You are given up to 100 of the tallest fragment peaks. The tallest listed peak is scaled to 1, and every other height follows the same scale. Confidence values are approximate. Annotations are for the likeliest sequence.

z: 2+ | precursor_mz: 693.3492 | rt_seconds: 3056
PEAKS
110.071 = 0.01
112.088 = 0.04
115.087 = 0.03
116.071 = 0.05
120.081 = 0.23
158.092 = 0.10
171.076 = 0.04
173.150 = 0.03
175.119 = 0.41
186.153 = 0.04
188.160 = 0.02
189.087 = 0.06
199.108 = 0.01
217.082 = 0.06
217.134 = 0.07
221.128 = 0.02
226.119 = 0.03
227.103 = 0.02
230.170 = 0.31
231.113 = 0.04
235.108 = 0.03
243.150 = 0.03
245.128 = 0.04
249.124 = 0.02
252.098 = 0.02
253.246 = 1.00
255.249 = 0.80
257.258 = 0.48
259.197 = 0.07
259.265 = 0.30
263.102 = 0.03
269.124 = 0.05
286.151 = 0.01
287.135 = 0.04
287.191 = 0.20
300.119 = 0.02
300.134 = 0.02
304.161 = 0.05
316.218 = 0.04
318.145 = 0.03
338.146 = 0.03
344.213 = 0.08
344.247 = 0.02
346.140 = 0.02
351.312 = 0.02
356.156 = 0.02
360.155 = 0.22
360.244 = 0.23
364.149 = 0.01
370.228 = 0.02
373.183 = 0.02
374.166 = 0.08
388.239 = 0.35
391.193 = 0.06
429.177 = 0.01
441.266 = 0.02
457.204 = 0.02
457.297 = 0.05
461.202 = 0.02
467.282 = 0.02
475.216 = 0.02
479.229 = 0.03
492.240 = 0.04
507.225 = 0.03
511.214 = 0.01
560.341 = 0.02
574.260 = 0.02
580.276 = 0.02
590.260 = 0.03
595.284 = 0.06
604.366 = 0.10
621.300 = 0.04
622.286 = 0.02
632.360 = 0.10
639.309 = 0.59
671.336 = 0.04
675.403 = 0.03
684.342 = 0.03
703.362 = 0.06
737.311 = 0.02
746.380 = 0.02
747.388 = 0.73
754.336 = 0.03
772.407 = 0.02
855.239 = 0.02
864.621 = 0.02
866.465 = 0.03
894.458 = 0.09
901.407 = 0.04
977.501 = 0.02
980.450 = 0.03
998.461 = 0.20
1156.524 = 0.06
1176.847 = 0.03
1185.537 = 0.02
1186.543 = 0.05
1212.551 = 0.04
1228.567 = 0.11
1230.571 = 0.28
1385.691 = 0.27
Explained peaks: 175.119 (y_1) | 304.161 (y_2) | 391.193 (y_3) | 492.240 (y_4) | 639.309 (y_5) | 754.336 (y_6) | 901.407 (y_7) | 998.461 (y_8) | 287.191 (b_1) | 388.239 (b_2) | 632.360 (b_4) | 747.388 (b_5) | 894.458 (b_6) | 158.092 (y_1-NH3) | 286.151 (y_2-H2O) | 287.135 (y_2-NH3) | 373.183 (y_3-H2O) | 374.166 (y_3-NH3) | 475.216 (y_4-NH3) | 621.300 (y_5-H2O) | 622.286 (y_5-NH3) | 737.311 (y_6-NH3) | 980.450 (y_8-H2O) | 370.228 (b_2-H2O) | 467.282 (b_3-H2O) | 977.501 (b_7-H2O) | 259.197 (a_1) | 360.244 (a_2) | 457.297 (a_3) | 604.366 (a_4) | 866.465 (a_6) | 684.342 (parent-H2O(2+)) | 1385.691 (parent) | 171.076 (internal TS-H2O) | 189.087 (internal TS) | 199.108 (internal TP) | 217.082 (internal SE) | 217.134 (internal PF-CO) | 221.128 (internal FT-CO) | 231.113 (internal FT-H2O) | 235.108 (internal FD-CO) | 245.128 (internal PF) | 249.124 (internal FT) | 263.102 (internal FD) | 346.140 (internal DFT-H2O) | 360.155 (internal PFD) | 364.149 (internal DFT) | 461.202 (internal TPFD) | 507.225 (internal PFDF) | 112.088 (imm. R-NH3) | 120.081 (imm. F) | 230.170 (cleaved tag)
First choice: (tmt)-GTPFDFTSER
Match confidence: 0.99
Competing matches: none in contention
PTMs: a TMT 6/10/11-plex tag on the N-terminus; Chemical formula: C59[13C]4H93N14[15N]O20; Calculated mass: 1384.6826 Da; Matched intensity: 56%; Precursor neutral mass: 1384.684 Da; Residues whose order the peaks leave open: none

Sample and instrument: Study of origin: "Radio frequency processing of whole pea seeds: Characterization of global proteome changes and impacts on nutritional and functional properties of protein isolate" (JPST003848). The sample comes from Lathyrus oleraceus subsp. oleraceus. Conditions of this sample: material: seed protein isolate. Proteins were subjected to digestion with trypsin. The instrument was Q Exactive.